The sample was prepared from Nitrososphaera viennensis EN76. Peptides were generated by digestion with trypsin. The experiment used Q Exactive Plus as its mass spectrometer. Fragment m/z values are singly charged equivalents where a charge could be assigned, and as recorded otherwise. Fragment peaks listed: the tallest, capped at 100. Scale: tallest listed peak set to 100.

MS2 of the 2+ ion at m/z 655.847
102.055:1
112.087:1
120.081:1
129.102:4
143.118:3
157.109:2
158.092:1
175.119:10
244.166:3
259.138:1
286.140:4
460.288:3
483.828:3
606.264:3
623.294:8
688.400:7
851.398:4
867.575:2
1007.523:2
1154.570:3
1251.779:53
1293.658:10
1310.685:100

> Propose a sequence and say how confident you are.
RFGFDVELATR 99%

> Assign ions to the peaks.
[(1310.685, "precursor"), (175.119, "y1"), (623.294, "b5"), (688.400, "y6"), (851.398, "b7"), (460.288, "y4"), (606.264, "b5-NH3"), (157.109, "y1-H2O"), (1007.523, "y9"), (158.092, "y1-NH3"), (120.081, "immonium F"), (259.138, "y2-NH3"), (102.055, "immonium E"), (112.087, "immonium R-NH3")]

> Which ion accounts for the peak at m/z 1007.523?
The m/z 1007.523 peak is y9, meaning the last 9 residues (GFDVELATR), charge 1+.